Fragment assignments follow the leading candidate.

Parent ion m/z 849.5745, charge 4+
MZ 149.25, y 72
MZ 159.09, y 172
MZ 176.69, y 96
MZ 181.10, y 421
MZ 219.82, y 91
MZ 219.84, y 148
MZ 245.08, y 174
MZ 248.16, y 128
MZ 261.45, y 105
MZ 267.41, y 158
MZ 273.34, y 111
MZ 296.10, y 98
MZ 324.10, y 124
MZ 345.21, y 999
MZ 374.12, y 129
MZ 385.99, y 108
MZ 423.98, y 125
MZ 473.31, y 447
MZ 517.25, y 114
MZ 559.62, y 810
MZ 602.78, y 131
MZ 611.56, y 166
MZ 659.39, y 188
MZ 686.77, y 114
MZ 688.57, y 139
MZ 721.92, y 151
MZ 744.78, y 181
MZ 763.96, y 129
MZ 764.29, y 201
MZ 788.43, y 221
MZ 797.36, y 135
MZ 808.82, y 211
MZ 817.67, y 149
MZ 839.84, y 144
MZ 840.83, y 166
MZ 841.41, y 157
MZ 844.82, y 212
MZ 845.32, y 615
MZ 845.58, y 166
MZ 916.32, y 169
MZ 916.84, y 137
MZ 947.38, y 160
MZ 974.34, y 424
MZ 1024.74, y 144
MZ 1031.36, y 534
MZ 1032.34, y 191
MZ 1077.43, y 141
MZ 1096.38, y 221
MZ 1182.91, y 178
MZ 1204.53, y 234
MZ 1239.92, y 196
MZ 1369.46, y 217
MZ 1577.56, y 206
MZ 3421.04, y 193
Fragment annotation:
immonium W: 159.09
y2: 248.16
a2: 296.10
b2: 324.10
y3: 345.21
internal DEE: 374.12
y4: 473.31
y10++: 602.78
y5: 659.39
b11++: 686.77
y6: 788.43
y14++: 839.84
prec-H2O++++: 844.82
b7-H2O: 845.32
b16++: 916.32
b18++: 1031.36
y10: 1204.53
Candidates, best first:
- YC[+57.0215]SEHSVNEHEDGDGDDDEGDDEEWKPTK with an M+1 precursor	good
- YC[+57.0215]SEHSVN[+0.9840]EHEDGDGDDDEGDDEEWKPTK	speculative
Deamidation and a 13C precursor both add about 1 Da.
Modifications: carbamidomethylation on C2 | Chemical formula: C137H192N38O62S | Matched intensity: 40% | Backbone bonds with an ion: 11 of 28 | Source protein: Chromosome-associated kinesin KIF4A (KIF4A, O95239) | Residues: 1046-1074 | Taxon: Homo sapiens | Measured neutral mass: 3394.269 Da (M+1 peak) | Stretches of unproven order: Y1-C2, S3-E11, D12-G15, G20-E23, T28-K29

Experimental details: This one is from Homo sapiens. Cleaved with trypsin. Fragmentation mode: HCD.